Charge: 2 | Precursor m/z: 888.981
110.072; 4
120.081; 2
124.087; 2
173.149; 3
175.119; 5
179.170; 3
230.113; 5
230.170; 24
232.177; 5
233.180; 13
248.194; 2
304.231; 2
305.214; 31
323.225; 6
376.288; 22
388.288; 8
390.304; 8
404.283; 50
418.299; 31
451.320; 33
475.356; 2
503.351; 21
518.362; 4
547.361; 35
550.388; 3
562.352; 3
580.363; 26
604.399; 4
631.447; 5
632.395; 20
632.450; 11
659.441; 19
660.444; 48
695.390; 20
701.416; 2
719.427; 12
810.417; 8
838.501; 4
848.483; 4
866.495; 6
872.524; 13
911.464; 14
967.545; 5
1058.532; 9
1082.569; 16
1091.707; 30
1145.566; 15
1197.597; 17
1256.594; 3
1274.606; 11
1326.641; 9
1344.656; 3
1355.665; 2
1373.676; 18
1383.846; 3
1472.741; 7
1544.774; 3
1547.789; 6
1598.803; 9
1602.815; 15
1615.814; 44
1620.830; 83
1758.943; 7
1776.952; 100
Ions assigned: 451.320 -> y_1+ | 580.363 -> y_2+ | 695.390 -> y_3+ | 810.417 -> y_4+ | 911.464 -> y_5+ | 1058.532 -> y_6+ | 1145.566 -> y_7+ | 1274.606 -> y_8+ | 1373.676 -> y_9+ | 404.283 -> b_1+ | 503.351 -> b_2+ | 632.395 -> b_3+ | 719.427 -> b_4+ | 866.495 -> b_5+ | 967.545 -> b_6+ | 1082.569 -> b_7+ | 1197.597 -> b_8+ | 1326.641 -> b_9+ | 562.352 -> y_2-H2O+ | 1256.594 -> y_8-H2O+ | 1355.665 -> y_9-H2O+ | 701.416 -> b_4-H2O+ | 848.483 -> b_5-H2O+ | 376.288 -> a_1+ | 475.356 -> a_2+ | 604.399 -> a_3+ | 838.501 -> a_5+ | 1776.952 -> p+ | 120.081 -> imm F | 305.214 -> whole tag
Sequence: (tmtpro)-VVESFTDDEK(tmtpro)
Estimated confidence: high, 99%
PTMs: a TMTpro tag on the N-terminus and a TMTpro tag on K10 | Formula: C66[13C]14H127N13[15N]4O27 | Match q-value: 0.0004 | Measured neutral mass: 1775.947 Da

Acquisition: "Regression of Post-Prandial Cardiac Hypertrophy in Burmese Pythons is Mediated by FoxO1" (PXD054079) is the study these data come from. Taxonomy: Python bivittatus. Sample details: material: heart ventricle tissue; mixed: pooled feeding timepoints (TMT multiplex). Digestion: trypsin. The mass spectrometer used for acquisition was Q Exactive HF-X. Note that fragments of known charge are reported as if singly charged.